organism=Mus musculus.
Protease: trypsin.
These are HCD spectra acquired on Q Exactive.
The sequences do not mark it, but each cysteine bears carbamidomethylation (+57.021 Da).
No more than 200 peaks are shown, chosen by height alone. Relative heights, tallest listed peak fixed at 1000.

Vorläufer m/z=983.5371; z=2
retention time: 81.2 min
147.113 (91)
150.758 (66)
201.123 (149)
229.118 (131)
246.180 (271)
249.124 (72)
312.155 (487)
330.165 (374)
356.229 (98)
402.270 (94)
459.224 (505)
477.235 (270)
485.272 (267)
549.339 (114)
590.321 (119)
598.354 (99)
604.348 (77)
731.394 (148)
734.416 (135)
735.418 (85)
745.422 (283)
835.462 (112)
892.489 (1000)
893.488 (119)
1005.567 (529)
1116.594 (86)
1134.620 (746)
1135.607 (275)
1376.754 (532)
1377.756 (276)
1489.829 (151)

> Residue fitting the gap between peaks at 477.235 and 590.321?
Taking the difference yields 113.086, in agreement with leucine or isoleucine (L/I), residue mass 113.084.

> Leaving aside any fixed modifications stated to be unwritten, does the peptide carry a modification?
Yes. To be listed: a diglycine remnant of ubiquitin on K6.

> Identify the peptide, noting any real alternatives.
DLTFLK[GG]ELGTGQFGVVK (99%)

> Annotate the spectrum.
y1 at 147.113 | y2 at 246.180 | y4 at 402.270 | y5 at 549.339 | y7 at 734.416 | y8 at 835.462 | y9 at 892.489 | y10 at 1005.567 | y11 at 1134.620 | y12 at 1376.754 | y13 at 1489.829 | y13^2 at 745.422 | b2 at 229.118 | b3 at 330.165 | b4 at 477.235 | b5 at 590.321 | y11-H2O at 1116.594 | b3-H2O at 312.155 | b4-H2O at 459.224 | a2 at 201.123 | int(TF) at 249.124 | int(LK[GG]) at 356.229 | int(LK[GG]E) at 485.272 | int(LK[GG]EL) at 598.354 | int(TFLK[GG]) at 604.348 | y7 M+1 at 735.418 | y9 M+1 at 893.488 | y12 M+1 at 1377.756

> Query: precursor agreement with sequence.
We calculate m/z 983.5358, so the error is +1.3 ppm.

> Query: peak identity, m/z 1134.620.
That's y11 at m/z 1134.620, in other words the last 11 residues (ELGTGQFGVVK), charge 1+.